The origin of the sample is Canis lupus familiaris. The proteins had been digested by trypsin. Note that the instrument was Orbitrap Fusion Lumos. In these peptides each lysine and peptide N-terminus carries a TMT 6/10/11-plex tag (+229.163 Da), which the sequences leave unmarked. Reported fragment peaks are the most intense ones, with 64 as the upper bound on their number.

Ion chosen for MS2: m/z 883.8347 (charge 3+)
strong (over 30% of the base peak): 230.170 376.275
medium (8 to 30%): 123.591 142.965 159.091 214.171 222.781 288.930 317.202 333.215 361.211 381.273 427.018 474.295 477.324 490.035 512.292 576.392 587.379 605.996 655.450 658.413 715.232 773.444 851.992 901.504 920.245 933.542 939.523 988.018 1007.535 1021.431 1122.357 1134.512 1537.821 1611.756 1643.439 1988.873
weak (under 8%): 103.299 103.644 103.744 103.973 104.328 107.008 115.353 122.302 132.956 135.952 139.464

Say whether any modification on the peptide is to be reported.
Modifications to report: none.

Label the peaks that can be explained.
376.28,y1
477.32,y2
576.39,y3
933.54,y6
361.21,b1
474.30,b2
587.38,b3
658.41,b4
773.44,b5
901.50,b6
988.02,b13++
333.22,a1
159.09,W immonium
230.17,cleaved tag

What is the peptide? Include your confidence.
MLLADQGQSWKEEVVTK (confidence 99%)